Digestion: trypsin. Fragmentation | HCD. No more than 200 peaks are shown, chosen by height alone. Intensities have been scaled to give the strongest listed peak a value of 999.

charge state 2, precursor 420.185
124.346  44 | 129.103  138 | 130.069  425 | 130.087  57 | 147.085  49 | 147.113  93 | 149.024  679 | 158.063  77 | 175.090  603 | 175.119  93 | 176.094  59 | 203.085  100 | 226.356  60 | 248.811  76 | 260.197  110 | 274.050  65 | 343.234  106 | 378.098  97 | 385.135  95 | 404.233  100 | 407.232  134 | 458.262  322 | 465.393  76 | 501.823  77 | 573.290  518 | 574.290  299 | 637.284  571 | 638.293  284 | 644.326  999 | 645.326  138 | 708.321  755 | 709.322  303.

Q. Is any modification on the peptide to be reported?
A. Yes, it bears oxidation on M5.

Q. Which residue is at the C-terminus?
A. K, that is, lysine.

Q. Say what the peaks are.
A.
| m/z | ion |
|---|---|
| 147.113 | y1 +K |
| 260.197 | y2 +L |
| 407.232 | y3 +M[+15.9949] |
| 637.284 | y5 +DD |
| 708.321 | y6 +A |
| 203.085 | b2 +MA |
| 129.103 | y1-H2O |
| 130.087 | y1-NH3 |
| 343.234 | y3-CH4SO |
| 458.262 | y4-CH4SO |
| 573.290 | y5-CH4SO |
| 644.326 | y6-CH4SO |
| 175.090 | a2 |
| 378.098 | internal DDM[+15.9949] |
| 176.094 | a2 13C |
| 574.290 | y5-CH4SO 13C |
| 638.293 | y5 13C |
| 645.326 | y6-CH4SO 13C |
| 709.322 | y6 13C |

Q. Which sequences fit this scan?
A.
1) MADDM[+15.9949]LK: 99%

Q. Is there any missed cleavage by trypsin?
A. No.